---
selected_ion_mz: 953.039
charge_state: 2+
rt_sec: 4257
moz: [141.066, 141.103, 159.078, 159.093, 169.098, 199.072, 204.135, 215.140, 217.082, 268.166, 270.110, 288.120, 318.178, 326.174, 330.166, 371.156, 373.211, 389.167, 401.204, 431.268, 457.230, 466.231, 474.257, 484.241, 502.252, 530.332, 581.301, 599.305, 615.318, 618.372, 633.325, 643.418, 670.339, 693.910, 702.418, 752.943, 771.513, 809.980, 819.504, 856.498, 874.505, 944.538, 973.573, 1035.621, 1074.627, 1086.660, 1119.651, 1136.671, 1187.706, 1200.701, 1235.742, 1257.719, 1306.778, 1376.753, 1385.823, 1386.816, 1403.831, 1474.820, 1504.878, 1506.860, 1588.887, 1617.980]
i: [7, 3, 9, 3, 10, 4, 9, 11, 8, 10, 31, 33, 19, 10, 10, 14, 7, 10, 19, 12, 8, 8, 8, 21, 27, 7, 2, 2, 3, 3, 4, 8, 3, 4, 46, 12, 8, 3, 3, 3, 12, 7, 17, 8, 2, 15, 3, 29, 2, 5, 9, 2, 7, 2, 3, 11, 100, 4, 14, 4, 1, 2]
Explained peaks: y2 +GK at 204.135, y3 +N at 318.178, y5 +VI at 530.332, y6 +L at 643.418, y7 +K at 771.513, y9 +TY at 1035.621, y10 +T at 1136.671, y11 +V at 1235.742, y11++ at 618.372, y12 +A at 1306.778, y13 +P at 1403.831, y13++ at 702.418, y14 +T at 1504.878, y14++ at 752.943, b2 +AS at 159.078, b3 +E at 288.120, b4 +L at 401.204, b5 +T at 502.252, b6 +P at 599.305, b7 +A at 670.339, b14 at 1474.820, y10-NH3 at 1119.651, y13-H2O at 1385.823, y13-NH3 at 1386.816, y13-NH3++ at 693.910, b2-H2O at 141.066, b3-H2O at 270.110, b5-H2O at 484.241, a4 at 373.211, a5 at 474.257, int. PA-CO at 141.103, int. PA at 169.098, int. SE-H2O at 199.072, int. LT at 215.140, int. SE at 217.082, int. PAV at 268.166, int. SEL at 330.166, int. PAVTTY at 633.325
Proposed peptides:
- ASELTPAVTTYKLVINGK (0.99)
PTMs: none
Calculated monoisotopic mass: 1904.0619 Da
Bonds covered: 14 of 17
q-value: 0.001

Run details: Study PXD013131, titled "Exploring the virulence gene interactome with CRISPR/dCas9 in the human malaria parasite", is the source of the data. The sample was taken from Plasmodium falciparum 3D7. The digest was prepared with trypsin. Instrument = Q Exactive HF-X; fragmentation = HCD.